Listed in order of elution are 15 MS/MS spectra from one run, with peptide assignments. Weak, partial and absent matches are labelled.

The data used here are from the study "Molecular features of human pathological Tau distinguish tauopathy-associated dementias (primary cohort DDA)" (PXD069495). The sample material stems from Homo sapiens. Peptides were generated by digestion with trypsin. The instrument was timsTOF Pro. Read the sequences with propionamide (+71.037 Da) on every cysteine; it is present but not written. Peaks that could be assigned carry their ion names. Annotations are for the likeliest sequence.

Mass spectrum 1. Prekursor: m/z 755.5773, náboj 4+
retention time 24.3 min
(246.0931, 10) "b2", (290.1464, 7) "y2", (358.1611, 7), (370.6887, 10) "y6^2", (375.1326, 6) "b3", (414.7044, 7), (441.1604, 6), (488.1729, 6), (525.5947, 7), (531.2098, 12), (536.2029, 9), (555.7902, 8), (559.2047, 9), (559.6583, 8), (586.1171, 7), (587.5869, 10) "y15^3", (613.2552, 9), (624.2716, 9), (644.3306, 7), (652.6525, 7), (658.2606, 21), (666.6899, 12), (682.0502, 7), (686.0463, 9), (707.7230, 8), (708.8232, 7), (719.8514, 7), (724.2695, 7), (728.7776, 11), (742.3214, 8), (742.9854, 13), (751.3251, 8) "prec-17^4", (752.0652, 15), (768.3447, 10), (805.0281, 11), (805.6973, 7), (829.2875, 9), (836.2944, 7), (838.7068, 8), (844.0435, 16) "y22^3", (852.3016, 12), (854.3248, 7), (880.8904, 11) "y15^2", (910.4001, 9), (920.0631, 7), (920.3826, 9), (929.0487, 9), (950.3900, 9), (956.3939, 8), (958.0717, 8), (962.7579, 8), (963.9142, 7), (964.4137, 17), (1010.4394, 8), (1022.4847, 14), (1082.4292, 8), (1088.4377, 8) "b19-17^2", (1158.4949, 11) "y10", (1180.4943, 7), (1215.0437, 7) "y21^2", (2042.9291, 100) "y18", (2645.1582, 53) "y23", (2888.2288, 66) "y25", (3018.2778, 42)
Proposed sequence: MNEDTQEEPGKSEEEKDSESHLAEDR
P(correct): 90%
Monoisotopic mass: 3018.2632 Da
Explained intensity: 40%

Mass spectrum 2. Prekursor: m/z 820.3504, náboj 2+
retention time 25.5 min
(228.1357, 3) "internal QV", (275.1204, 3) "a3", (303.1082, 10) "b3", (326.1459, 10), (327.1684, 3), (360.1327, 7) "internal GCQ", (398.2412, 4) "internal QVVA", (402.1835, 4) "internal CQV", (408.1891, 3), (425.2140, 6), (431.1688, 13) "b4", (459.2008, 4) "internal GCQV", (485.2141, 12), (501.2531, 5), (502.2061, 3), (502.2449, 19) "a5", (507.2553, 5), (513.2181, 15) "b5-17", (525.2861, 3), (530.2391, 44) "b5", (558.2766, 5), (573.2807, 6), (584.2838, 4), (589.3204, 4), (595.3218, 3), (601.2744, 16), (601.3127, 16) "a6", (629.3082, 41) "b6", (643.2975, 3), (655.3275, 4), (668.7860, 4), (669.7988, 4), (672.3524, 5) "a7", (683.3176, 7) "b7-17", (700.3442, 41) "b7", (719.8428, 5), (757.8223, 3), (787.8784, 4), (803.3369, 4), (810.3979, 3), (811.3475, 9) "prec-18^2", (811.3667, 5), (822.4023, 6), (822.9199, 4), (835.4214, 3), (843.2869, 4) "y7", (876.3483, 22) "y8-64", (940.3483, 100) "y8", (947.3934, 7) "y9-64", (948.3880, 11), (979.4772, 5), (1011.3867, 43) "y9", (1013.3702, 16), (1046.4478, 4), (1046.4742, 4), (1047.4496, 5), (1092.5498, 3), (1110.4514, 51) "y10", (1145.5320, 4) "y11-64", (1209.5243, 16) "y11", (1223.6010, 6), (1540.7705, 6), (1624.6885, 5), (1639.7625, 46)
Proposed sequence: AGCQVVAPSDM[+15.9949]M[+15.9949]DGR
P(correct): 90%
Monoisotopic mass: 1638.6800 Da
Explained intensity: 66%

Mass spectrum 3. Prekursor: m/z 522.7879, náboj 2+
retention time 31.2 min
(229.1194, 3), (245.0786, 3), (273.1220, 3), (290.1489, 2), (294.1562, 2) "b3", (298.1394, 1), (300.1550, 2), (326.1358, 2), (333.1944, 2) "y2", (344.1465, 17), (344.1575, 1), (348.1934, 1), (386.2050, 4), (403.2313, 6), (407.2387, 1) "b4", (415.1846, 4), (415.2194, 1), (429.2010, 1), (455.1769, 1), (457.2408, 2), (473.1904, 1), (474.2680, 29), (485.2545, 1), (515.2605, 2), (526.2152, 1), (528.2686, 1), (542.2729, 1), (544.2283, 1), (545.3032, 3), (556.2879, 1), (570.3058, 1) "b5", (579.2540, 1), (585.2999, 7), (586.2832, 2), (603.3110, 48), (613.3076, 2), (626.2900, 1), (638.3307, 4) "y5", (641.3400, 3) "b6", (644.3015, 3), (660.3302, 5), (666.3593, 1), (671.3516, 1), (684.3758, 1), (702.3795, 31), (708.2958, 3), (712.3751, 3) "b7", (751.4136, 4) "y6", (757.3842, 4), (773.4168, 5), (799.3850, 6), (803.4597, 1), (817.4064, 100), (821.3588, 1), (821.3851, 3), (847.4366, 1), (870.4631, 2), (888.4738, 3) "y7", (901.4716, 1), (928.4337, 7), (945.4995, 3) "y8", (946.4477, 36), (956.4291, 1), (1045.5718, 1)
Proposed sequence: VGHLYAAWK
P(correct): 90%
Monoisotopic mass: 1043.5553 Da
Explained intensity: 7%
Another precursor seems to contribute: VEDVEALDR/2 at m/z 523.27, with 229.1194 (b2), 344.1465 (b3), 403.2313 (y3), 474.2680 (y4), 603.3110 (y5), 702.3795 (y6), 817.4064 (y7), 946.4477 (y8)

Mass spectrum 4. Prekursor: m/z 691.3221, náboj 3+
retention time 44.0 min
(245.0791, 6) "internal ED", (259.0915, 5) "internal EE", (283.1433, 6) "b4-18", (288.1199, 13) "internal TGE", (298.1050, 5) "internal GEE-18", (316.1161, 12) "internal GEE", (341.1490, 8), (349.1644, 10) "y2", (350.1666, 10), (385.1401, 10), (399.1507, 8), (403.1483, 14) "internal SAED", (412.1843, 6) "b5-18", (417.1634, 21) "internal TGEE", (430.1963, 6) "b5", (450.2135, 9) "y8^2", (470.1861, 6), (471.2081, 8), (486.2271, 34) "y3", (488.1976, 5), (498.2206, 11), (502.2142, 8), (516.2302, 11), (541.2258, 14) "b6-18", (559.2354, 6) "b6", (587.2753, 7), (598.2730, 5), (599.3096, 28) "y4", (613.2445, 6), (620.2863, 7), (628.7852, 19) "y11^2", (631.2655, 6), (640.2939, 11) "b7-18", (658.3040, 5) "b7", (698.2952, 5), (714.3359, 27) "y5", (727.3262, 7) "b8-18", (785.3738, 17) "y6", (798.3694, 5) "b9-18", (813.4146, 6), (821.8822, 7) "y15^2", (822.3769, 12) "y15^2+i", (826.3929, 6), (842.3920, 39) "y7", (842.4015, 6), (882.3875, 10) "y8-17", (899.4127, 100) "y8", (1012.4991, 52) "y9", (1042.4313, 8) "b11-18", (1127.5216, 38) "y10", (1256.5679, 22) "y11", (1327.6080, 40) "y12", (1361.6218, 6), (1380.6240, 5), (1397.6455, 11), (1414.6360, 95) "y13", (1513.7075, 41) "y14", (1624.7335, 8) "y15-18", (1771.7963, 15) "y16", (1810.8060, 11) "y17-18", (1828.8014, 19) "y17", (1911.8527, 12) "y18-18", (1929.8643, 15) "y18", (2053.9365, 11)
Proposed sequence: AATGEEVSAEDLGGADLHCR
P(correct): 99%
Monoisotopic mass: 2070.9276 Da
Explained intensity: 83%

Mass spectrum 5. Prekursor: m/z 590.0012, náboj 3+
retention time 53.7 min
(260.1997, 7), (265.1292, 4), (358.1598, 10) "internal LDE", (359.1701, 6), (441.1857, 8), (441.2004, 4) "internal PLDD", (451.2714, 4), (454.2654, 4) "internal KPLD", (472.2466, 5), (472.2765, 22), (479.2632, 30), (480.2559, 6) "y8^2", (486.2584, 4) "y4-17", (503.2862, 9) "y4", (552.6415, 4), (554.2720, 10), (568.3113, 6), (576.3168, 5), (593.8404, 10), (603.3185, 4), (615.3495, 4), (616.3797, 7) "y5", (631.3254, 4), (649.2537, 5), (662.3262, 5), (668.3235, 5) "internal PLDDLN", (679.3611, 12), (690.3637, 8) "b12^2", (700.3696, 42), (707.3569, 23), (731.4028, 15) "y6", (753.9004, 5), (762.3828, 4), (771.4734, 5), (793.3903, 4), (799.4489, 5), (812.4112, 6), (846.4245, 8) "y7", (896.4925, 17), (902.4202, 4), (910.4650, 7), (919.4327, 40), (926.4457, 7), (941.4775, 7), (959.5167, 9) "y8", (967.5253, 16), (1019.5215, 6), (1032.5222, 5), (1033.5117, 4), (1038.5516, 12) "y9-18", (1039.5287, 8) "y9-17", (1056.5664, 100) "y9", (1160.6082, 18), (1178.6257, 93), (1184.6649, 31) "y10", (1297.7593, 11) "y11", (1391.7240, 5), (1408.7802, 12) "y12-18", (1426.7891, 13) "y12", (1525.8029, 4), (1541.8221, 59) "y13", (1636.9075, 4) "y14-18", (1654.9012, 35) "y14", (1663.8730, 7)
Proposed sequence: ILDEIKPLDDLNNKK
P(correct): 99%
Monoisotopic mass: 1766.9778 Da
Explained intensity: 44%

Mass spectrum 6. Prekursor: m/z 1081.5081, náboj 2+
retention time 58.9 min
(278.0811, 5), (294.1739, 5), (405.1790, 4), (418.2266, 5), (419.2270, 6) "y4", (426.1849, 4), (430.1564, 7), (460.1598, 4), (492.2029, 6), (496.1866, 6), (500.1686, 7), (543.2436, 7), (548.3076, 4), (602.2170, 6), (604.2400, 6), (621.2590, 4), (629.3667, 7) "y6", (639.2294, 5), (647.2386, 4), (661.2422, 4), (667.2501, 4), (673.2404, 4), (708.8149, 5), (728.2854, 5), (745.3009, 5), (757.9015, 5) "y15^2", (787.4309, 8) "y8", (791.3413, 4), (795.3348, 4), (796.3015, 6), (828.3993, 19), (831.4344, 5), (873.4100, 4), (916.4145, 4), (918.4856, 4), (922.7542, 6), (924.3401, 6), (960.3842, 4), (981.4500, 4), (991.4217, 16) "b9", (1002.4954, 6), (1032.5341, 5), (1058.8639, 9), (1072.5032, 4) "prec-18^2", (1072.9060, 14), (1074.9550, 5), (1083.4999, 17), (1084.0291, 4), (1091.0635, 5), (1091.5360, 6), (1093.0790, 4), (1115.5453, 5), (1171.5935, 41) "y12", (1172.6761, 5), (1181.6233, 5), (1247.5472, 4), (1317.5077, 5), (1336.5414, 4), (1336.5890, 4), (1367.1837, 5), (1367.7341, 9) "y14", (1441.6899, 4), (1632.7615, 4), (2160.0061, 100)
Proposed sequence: AAECSDFPVPSAEGTPIQGSK
P(correct): 90%
Monoisotopic mass: 2160.9997 Da
Explained intensity: 19%

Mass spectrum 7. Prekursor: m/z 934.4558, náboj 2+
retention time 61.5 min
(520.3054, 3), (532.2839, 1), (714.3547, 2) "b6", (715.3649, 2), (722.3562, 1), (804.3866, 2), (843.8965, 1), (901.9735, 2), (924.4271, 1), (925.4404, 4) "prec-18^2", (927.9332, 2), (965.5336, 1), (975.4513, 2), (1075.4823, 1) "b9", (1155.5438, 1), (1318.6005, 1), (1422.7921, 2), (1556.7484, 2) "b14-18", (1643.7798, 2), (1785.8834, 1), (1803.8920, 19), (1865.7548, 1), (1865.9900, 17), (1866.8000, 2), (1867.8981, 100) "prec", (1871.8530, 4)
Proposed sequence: TIRPMDMETIEASVM[+15.9949]K
P(correct): 55%

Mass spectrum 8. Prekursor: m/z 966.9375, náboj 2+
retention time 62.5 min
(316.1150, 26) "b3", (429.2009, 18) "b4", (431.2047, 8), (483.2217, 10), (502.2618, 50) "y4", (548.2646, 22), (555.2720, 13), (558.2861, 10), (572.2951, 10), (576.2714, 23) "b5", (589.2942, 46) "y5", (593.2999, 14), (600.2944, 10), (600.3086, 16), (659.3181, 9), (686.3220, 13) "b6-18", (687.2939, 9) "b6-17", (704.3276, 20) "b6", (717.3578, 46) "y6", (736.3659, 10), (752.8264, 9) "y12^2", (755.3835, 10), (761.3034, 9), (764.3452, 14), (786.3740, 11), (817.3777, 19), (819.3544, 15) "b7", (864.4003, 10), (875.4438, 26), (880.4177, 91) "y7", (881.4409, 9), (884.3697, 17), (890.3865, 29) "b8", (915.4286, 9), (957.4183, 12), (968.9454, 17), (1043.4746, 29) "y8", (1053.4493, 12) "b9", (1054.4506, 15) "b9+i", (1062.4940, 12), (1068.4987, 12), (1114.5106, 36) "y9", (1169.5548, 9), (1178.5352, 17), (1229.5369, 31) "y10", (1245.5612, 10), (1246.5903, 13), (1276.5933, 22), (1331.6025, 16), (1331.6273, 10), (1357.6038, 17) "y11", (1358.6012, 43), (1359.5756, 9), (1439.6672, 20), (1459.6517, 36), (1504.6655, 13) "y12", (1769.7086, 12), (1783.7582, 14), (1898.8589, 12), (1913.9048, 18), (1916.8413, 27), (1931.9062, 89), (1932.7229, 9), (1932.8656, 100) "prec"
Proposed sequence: AEDLFQDAYYQSPETR
P(correct): 99%
Monoisotopic mass: 1931.8537 Da
Explained intensity: 48%

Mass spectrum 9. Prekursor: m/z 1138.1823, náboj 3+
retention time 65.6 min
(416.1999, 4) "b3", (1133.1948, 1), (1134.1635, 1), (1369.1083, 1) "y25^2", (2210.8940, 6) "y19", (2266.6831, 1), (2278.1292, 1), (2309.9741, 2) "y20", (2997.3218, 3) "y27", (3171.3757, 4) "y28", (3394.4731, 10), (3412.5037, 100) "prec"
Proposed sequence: QICPYGSGIIVGPDDSAVDM[+15.9949]DECKEPDVCK
P(correct): 60%

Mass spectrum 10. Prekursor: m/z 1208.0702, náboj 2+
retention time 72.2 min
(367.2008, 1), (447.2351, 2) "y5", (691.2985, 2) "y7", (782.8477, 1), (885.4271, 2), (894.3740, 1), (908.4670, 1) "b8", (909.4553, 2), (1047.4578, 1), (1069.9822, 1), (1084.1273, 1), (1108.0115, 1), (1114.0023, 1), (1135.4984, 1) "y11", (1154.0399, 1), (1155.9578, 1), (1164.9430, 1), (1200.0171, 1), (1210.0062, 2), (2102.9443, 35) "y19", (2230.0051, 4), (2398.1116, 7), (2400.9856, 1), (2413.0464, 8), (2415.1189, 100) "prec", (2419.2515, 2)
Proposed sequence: ALQPPCNLLMQSEEVEDSGGAR
P(correct): 60%

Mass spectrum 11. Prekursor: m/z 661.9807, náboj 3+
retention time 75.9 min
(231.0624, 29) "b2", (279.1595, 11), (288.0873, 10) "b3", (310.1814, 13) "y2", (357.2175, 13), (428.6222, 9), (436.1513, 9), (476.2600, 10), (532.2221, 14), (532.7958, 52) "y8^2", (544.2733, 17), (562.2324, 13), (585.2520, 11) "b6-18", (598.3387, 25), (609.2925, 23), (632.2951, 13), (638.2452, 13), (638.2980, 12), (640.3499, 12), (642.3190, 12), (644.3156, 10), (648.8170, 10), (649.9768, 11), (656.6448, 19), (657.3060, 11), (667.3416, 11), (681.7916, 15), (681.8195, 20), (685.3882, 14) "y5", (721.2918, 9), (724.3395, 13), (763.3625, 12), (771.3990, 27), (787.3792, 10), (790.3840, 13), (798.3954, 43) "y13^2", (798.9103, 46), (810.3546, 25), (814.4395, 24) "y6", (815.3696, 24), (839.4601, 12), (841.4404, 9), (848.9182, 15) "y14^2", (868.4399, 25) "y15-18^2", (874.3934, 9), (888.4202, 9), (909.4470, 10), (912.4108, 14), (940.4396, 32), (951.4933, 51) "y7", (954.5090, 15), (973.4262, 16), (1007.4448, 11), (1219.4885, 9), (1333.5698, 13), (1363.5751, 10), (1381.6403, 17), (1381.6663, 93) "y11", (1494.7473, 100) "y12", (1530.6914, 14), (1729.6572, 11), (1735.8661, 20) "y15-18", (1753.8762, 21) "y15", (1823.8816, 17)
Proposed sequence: DDGTTLSDDIHELYVYK
P(correct): 99%
Monoisotopic mass: 1982.9109 Da
Explained intensity: 42%

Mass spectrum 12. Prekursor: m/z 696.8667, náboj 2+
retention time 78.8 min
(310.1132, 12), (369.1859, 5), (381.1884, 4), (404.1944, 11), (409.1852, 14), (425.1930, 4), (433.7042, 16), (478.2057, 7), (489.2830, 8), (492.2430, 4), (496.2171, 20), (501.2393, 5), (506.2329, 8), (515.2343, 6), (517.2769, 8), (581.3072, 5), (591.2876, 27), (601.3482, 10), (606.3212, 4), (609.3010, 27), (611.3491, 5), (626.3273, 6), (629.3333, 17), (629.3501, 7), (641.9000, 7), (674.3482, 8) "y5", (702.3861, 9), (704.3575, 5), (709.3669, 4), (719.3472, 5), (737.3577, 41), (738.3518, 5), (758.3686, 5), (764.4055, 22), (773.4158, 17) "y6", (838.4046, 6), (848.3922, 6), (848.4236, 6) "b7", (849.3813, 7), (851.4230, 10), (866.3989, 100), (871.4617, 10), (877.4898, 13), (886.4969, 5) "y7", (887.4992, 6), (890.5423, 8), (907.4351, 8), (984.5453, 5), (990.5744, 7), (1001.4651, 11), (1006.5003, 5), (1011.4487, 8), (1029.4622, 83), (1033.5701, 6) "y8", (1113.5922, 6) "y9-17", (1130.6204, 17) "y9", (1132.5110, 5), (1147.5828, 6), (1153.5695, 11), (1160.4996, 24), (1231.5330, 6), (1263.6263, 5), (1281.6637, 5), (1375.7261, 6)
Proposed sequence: FDPFIVEEIQR
P(correct): 90%
Monoisotopic mass: 1391.7085 Da
Explained intensity: 8%

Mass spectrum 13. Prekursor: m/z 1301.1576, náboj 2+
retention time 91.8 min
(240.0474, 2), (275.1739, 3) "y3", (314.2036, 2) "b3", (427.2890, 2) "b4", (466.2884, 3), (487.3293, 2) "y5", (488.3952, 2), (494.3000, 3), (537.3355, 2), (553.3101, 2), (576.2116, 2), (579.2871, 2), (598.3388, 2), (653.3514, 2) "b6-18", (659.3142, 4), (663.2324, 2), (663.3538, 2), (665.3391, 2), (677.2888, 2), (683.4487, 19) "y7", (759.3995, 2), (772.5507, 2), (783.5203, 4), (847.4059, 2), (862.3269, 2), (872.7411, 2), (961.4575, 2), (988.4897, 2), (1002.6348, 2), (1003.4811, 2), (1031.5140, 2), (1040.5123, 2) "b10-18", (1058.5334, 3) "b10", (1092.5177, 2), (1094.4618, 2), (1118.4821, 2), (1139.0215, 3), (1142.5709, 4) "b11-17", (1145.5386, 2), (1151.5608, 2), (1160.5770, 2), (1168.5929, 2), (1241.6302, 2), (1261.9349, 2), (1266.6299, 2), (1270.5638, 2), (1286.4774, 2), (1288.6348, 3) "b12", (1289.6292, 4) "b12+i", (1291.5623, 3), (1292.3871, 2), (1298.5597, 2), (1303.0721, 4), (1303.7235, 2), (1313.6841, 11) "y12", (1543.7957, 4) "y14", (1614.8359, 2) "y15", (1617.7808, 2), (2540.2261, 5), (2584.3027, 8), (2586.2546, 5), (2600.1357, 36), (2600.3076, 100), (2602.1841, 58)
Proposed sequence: SILIDESTQATEPECMVPVVLGAK
P(correct): 90%
Monoisotopic mass: 2600.3077 Da
Explained intensity: 17%

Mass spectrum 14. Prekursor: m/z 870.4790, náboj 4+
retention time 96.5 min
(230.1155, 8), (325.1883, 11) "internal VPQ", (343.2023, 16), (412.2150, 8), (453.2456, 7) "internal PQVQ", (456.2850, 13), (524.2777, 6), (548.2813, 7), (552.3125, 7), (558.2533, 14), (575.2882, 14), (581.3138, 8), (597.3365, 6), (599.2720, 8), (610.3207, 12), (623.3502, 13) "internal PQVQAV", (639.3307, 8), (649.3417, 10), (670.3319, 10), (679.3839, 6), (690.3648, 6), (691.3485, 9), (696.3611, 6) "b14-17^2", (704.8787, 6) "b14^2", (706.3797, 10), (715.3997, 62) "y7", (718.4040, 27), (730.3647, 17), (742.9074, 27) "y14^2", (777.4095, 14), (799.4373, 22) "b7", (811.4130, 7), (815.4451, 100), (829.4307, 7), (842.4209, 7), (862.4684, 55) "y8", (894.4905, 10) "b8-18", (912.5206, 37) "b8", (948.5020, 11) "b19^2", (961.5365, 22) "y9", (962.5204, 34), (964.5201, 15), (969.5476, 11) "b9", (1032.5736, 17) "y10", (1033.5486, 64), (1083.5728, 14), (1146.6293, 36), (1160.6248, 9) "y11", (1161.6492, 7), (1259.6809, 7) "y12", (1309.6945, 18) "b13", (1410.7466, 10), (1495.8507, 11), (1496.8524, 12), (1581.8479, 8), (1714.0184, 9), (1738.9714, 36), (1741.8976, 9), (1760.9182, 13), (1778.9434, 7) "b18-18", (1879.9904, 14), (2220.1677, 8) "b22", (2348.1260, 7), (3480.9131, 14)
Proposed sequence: IKQDSNLIGPEGGVLSSTVVPQVQAVFPEGALTK
P(correct): 90%
Monoisotopic mass: 3477.8719 Da
Explained intensity: 35%
Another precursor seems to contribute: TQVTYLAFPGEMLLR/2 at m/z 869.98, with 230.1155 (b2), 706.3797 (b6), 815.4451 (y7), 962.5204 (y8), 1033.5486 (y9), 1146.6293 (y10), 1410.7466 (y12)

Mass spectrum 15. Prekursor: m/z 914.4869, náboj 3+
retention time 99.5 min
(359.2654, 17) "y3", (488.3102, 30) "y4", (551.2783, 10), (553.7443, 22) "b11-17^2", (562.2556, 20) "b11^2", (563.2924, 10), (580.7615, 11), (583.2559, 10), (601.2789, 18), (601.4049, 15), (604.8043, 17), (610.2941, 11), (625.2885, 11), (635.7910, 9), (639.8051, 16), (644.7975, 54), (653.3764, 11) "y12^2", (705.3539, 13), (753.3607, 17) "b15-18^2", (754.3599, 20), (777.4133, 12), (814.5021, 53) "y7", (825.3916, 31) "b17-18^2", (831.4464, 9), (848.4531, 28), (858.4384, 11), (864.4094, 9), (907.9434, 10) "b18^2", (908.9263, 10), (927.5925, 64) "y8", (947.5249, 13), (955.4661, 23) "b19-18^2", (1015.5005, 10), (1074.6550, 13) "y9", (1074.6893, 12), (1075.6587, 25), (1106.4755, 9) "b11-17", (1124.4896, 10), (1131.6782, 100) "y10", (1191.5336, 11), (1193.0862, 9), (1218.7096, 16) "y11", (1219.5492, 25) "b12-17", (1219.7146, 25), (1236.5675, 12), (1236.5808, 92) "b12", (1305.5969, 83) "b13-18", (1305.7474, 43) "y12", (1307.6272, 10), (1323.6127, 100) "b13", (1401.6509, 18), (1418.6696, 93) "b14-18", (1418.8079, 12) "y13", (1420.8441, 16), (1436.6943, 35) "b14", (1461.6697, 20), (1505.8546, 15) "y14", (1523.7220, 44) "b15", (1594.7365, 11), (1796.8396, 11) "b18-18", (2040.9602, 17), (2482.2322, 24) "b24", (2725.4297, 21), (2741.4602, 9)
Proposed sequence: GASIAHCPNSNLSLSSGFLNVLEVLK
P(correct): 90%
Monoisotopic mass: 2740.4218 Da
Explained intensity: 65%